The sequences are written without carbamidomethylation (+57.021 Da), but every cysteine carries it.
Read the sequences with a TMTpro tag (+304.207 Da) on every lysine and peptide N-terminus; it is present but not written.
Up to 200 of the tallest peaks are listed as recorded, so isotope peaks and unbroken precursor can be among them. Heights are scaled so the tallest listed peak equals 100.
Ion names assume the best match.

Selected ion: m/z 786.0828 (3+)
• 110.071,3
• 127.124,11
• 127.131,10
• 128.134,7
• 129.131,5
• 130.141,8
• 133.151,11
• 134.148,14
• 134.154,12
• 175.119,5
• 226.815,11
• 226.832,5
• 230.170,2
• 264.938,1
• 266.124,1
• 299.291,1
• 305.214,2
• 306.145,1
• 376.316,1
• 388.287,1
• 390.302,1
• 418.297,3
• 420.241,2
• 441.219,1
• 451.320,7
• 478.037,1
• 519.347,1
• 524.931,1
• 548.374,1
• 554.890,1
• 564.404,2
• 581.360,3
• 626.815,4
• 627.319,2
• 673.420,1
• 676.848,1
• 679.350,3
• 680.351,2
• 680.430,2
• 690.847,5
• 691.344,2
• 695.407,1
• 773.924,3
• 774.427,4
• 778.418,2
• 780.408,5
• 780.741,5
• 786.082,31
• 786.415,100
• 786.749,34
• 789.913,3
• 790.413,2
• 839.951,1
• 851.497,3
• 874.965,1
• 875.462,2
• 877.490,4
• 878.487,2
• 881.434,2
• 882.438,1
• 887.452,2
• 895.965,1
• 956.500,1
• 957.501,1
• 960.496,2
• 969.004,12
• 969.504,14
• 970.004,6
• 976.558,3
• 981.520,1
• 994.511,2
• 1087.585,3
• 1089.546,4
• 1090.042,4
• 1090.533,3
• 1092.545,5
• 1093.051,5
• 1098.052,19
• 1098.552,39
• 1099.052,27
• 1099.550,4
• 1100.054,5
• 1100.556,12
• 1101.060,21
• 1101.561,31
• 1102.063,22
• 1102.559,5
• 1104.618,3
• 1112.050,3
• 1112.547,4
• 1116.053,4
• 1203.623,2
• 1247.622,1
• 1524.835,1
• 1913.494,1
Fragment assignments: nothing assigned
Proposed peptides: no peptide assigned
Precursor neutral mass: 2355.227 Da

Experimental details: The peptides come from proteins digested with trypsin. Measured on Orbitrap Fusion Lumos.